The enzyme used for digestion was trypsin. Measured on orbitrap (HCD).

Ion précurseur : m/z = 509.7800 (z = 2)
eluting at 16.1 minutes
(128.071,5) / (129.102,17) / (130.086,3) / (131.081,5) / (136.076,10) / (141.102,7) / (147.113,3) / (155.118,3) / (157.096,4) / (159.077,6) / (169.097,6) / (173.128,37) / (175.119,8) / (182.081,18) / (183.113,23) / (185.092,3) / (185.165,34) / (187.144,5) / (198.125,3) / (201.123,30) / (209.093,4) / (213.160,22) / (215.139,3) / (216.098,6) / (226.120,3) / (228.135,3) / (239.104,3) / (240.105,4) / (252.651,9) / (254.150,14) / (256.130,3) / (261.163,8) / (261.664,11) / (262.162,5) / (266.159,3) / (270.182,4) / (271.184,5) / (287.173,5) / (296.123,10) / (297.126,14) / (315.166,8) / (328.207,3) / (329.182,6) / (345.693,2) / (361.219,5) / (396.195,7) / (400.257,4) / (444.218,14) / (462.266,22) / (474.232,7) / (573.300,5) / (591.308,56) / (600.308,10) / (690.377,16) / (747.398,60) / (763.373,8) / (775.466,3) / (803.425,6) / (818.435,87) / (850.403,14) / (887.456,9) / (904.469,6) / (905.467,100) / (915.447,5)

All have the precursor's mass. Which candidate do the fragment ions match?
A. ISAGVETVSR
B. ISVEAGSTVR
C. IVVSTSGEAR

Selected: A, ISAGVETVSR.

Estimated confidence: 99%
What each peak is: internal-GV-28 = 129.102, internal-SA-28 = 131.081, internal-GV = 157.096, internal-SA = 159.077, a2 = 173.128, y1 = 175.119, b2-18 = 183.113, b2 = 201.123, internal-SAG = 216.098, internal-AGV = 228.135, b3-18 = 254.150, internal-SAGV = 315.166, b4 = 329.182, y6(2+) = 345.693, y3 = 361.219, y4 = 462.266, y5-18 = 573.300, y5 = 591.308, y6 = 690.377, y7 = 747.398, y8 = 818.435, y9-18 = 887.456, y9 = 905.467